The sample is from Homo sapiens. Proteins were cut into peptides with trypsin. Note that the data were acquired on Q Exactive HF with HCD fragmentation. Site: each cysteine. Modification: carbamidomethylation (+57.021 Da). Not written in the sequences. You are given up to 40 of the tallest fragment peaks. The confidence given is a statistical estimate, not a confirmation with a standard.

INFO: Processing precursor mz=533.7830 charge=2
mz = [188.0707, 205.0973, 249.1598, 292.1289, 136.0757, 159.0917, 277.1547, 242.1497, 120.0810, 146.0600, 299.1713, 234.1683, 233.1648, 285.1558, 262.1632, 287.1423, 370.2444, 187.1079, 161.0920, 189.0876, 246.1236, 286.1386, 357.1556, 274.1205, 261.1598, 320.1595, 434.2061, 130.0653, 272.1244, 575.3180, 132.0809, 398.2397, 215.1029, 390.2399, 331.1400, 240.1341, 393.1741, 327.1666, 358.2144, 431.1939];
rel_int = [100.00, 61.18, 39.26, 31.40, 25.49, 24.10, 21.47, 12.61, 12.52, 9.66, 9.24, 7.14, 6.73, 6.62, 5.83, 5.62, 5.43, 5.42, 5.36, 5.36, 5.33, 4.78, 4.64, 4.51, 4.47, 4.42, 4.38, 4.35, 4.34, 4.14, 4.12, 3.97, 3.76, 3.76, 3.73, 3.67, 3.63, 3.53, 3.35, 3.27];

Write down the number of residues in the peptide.
9 residues.

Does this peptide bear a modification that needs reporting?
No, there is none to report.

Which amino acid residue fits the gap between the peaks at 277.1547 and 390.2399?
The spacing of 113.0852 matches leucine or isoleucine (L/I), whose residue mass is 113.0841.

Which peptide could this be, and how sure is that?
YILQGVTSW
ID confidence: 0.99
Close rivals: nothing close

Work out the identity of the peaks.
136.0757 imm(Y); 159.0917 imm(W); 161.0920 TS-CO internal; 189.0876 TS internal; 205.0973 y1; 242.1497 LQ internal; 249.1598 a2; 274.1205 y2-H2O; 277.1547 b2; 285.1558 QGV internal; 292.1289 y2; 299.1713 LQG internal; 390.2399 b3; 393.1741 y3; 398.2397 LQGV internal; 575.3180 b5

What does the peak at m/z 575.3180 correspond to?
m/z 575.3180 is identified as b5, representing the first 5 residues (YILQG), charge 1+.

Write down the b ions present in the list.
b2, b3 and b5.

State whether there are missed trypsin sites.
No, none.

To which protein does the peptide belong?
Plasminogen (PLG, P00747), residues 772 to 780 (shared; other genes: 1).